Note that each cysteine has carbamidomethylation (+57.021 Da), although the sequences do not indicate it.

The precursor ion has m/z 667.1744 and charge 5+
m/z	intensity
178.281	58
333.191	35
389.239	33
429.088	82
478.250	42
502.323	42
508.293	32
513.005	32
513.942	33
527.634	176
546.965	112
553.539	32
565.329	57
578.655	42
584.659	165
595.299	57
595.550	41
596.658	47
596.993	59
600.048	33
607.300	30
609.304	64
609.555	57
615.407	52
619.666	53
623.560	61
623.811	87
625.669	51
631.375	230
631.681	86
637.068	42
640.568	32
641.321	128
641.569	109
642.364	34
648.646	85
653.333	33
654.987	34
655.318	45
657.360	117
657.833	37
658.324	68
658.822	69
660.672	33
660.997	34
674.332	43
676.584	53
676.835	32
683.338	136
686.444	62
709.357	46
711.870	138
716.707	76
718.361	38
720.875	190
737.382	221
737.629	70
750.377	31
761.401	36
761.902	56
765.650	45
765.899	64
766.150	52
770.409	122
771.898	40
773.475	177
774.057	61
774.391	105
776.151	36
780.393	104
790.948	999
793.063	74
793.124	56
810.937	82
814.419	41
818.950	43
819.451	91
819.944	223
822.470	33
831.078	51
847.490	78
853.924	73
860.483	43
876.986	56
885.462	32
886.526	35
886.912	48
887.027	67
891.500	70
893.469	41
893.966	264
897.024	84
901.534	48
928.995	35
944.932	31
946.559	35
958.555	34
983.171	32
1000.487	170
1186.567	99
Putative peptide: NIRQEINSPTSTVVVIPSIPHPSLNHGLLAK (60%)
Observed mass: 3330.836 Da
Assigned peaks:
ion	m/z
b8++	478.250
y15+++	527.634
y16+++	565.329
y18+++	631.375
y12++	642.364
b13-H2O++	711.870
b13++	720.875
b14-H2O++	761.401
b14-NH3++	761.902
b14++	770.409
y15++	790.948
y23+++	793.124
b15-H2O++	810.937
b15++	819.944
y16++	847.490
y17++	897.024
y18++	946.559

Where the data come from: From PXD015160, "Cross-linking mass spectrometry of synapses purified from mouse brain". The sample originates from Mus musculus. Sample conditions: material: hippocampal synaptosomes; treatment: DSSO cross-linking. Enzyme used for proteolysis: trypsin. MS2 spectra: CID, acquired on LTQ Orbitrap.